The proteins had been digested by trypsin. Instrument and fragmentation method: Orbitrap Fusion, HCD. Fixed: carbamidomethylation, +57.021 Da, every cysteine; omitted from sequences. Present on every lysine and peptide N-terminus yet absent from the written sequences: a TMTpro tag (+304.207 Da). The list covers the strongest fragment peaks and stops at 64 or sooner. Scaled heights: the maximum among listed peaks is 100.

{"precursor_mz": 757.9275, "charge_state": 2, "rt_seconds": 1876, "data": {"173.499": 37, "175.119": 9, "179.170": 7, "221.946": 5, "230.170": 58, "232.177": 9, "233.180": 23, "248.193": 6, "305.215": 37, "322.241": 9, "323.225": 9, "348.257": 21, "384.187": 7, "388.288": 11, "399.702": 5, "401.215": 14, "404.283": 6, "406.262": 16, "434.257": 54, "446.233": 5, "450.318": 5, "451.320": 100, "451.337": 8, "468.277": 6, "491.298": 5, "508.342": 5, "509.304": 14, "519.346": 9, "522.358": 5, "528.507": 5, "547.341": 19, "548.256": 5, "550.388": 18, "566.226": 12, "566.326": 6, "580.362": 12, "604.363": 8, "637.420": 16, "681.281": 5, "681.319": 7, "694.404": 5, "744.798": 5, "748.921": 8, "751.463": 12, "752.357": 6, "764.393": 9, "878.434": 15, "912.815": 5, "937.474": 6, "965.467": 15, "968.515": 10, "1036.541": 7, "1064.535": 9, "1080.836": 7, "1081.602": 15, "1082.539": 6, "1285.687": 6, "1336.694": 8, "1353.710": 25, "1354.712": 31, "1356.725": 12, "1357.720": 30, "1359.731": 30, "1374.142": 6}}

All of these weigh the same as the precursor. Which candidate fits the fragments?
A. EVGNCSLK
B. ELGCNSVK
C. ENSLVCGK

B = ELGCNSVK.

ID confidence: confident
Fragment annotation: 305.215 (tag ion) | 406.262 (a1) | 434.257 (b1) | 451.320 (y1) | 519.346 (a2) | 547.341 (b2) | 550.388 (y2) | 604.363 (b3) | 637.420 (y3) | 748.921 (prec-H2O++) | 751.463 (y4) | 764.393 (b4) | 878.434 (b5) | 937.474 (a6) | 965.467 (b6) | 968.515 (y6) | 1036.541 (a7) | 1064.535 (b7) | 1081.602 (y7)